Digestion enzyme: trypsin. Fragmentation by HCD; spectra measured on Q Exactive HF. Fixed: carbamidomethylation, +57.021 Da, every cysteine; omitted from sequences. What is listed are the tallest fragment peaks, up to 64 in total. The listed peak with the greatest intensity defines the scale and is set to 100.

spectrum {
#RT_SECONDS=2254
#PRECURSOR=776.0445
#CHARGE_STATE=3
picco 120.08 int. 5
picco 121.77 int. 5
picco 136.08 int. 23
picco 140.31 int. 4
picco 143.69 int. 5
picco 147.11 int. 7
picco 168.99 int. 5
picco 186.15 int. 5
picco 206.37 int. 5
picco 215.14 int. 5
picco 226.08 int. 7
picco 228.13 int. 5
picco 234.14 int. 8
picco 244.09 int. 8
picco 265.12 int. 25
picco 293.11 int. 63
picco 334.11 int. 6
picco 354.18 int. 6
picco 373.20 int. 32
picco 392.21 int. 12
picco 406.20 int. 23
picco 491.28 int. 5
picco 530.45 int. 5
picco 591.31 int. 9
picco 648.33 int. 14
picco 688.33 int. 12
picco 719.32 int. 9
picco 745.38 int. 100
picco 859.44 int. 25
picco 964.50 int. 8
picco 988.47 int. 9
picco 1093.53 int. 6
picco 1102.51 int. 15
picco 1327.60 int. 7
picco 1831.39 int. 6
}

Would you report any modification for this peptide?
No.

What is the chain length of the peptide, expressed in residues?
It has 22 residues.

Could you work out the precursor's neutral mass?
Evaluating 3 × (m/z − 1.00728) gives 2325.112 Da.

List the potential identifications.
YELLGTGFTELNENPGAQSASK
Estimated confidence: almost certain

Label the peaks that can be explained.
147.11 → y1
234.14 → y2
392.21 → y4
591.31 → y6
648.33 → y7
745.38 → y8
373.20 → y8²⁺
859.44 → y9
988.47 → y10
1102.51 → y11
293.11 → b2
406.20 → b3
1327.60 → y13-NH3
1093.53 → b10-H2O
265.12 → a2
226.08 → internal NE-H2O
228.13 → internal LN
244.09 → internal NE
354.18 → internal PGAQ
120.08 → Imm-F
136.08 → Imm-Y